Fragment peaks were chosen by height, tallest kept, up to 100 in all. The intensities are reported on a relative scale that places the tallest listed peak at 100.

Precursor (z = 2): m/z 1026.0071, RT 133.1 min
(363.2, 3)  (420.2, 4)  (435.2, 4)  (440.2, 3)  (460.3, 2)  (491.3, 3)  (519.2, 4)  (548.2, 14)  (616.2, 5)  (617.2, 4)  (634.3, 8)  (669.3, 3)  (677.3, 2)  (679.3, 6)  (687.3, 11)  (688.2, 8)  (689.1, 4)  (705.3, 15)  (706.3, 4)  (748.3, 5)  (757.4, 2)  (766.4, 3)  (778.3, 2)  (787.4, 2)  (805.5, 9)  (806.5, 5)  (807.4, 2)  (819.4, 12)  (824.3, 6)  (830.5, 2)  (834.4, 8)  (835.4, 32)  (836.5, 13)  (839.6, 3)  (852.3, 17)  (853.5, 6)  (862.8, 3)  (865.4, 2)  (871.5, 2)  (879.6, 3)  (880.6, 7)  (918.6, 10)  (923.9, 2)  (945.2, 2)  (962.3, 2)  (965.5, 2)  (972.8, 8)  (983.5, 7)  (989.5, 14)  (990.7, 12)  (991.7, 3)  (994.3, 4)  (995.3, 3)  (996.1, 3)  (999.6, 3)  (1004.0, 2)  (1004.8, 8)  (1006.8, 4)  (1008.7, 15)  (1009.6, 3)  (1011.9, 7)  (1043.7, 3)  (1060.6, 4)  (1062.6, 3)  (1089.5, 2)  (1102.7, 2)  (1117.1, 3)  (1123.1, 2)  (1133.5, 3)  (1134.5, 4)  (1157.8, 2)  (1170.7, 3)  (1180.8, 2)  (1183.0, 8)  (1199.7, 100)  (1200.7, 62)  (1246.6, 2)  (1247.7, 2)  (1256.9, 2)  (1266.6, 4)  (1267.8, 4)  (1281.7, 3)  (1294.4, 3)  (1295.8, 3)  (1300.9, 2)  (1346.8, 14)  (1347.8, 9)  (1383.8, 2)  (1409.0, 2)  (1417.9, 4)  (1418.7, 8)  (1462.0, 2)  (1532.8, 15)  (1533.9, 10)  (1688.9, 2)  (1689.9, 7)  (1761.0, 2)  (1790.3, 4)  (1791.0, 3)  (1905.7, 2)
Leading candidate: [Carbamidomethyl]-SFAGVDAFPIALNTNDVDK (confidence 0.70)
Neutral mass: 2050.000 Da
Labelled peaks: 363.2 -> b3; 420.2 -> b4; 491.3 -> a5; 519.2 -> b5; 616.2 -> b6-H2O; 634.3 -> b6; 677.3 -> a7; 687.3 -> b7-H2O; 705.3 -> b7; 706.3 -> b7 13C; 787.4 -> y7-H2O; 805.5 -> y7; 806.5 -> y7 13C; 824.3 -> a8; 834.4 -> b8-H2O; 852.3 -> b8; 853.5 -> b8 13C; 918.6 -> y8; 989.5 -> y9; 1062.6 -> b10; 1102.7 -> y10; 1133.5 -> b11; 1199.7 -> y11; 1200.7 -> y11 13C; 1246.6 -> b12; 1247.7 -> b12 13C; 1346.8 -> y12; 1347.8 -> y12 13C; 1417.9 -> y13; 1532.8 -> y14; 1533.9 -> y14 13C; 1688.9 -> y16

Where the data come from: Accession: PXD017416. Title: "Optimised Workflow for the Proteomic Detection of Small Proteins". Species: Bacillus subtilis subsp. subtilis str. 168. The sample: strain: 168 trp+; material: cells; extract: Lys-C digest; method: LTQ Orbitrap Elite, CID. Fragmentation | CID. Fragments were measured at unit resolution, so match them within 0.5 m/z.